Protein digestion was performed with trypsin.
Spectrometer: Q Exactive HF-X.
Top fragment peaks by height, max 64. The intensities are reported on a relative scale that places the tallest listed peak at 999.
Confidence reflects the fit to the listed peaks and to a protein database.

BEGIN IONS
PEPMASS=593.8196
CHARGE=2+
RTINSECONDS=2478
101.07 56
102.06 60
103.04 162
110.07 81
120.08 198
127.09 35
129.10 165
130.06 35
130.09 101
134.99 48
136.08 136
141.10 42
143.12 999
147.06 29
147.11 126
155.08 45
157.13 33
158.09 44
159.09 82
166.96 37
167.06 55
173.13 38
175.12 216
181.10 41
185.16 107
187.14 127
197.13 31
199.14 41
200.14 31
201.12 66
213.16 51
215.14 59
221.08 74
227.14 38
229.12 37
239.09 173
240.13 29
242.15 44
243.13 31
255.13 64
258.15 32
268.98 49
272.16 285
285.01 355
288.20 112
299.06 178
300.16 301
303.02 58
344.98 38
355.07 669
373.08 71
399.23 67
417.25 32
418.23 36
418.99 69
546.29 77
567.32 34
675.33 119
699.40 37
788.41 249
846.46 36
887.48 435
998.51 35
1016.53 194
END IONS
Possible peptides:
1. (cam)-IEVLEEELR - 0.80
Annotated peaks: 143.12: a1; 887.48: y7; 300.16: b2; 272.16: a2; 788.41: y6; 175.12: y1; 1016.53: y8; 675.33: y5; 288.20: y2; 185.16: internal-VL-28; 546.29: y4; 399.23: b3; 201.12: internal-EV-28; 102.06: imm. E; 215.14: internal-LE-28; 213.16: internal-VL; 158.09: y1-17; 229.12: internal-EV; 998.51: y8-18; 417.25: y3; 243.13: internal-LE